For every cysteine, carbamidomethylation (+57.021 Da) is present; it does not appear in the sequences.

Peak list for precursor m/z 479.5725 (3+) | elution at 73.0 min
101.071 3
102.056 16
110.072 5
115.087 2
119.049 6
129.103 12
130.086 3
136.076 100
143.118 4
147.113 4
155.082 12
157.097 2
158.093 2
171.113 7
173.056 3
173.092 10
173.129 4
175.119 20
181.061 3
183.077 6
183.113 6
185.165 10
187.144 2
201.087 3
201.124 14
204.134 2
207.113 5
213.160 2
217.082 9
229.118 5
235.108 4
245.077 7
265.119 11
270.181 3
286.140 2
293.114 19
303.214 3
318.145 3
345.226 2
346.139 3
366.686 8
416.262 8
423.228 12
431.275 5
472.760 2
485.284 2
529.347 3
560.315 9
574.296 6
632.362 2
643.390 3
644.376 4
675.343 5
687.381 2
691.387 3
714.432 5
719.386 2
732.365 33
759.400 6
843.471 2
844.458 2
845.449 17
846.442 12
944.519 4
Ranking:
#1 EAYEVLGDEQKR, probability 99%
PTMs: none
Elemental formula: C61H97N17O23
Theoretical neutral mass: 1435.6943 Da
Precursor error: +0.9 ppm
Intensity explained: 70%
Cleavages seen: 9 of 11
Protein: Chaperone protein DnaJ (dnaJ, Q7WGI5)
Organism: Bordetella bronchiseptica
Observed mass: 1435.696 Da
Residues whose order the peaks leave open: E1-A2, Y3-E4
Marked peaks: 101.071 = imm. Q; 102.056 = a1; 136.076 = imm. Y; 143.118 = int(LG-CO); 158.093 = y1-NH3; 171.113 = int(LG); 173.056 = int(GD); 173.092 = a2; 175.119 = y1; 183.077 = b2-H2O; 185.165 = int(VL-CO); 201.087 = b2; 201.124 = int(EV-CO); 207.113 = int(AY-CO); 213.160 = int(VL); 229.118 = int(EV); 235.108 = int(AY); 265.119 = int(YE-CO); 270.181 = int(VLG); 286.140 = int(LGD); 293.114 = int(YE); 303.214 = y2; 346.139 = b3-H2O; 366.686 = y6++; 423.228 = y7++; 431.275 = y3; 472.760 = y8++; 560.315 = y4; 675.343 = y5; 732.365 = y6; 845.449 = y7; 944.519 = y8
Probable second peptide in the scan: DEANIAAVR (2+), giving 245.077 = b2; 345.226 = y3; 416.262 = y4; 529.347 = y5; 643.390 = y6; 714.432 = y7; 843.471 = y8

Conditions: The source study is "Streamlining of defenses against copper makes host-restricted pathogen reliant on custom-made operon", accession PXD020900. The biological source of the sample is Bordetella bronchiseptica. Sample details: material: cells; medium: Stainer-Scholte medium. Digestion was done with trypsin. The spectra were recorded on Q Exactive.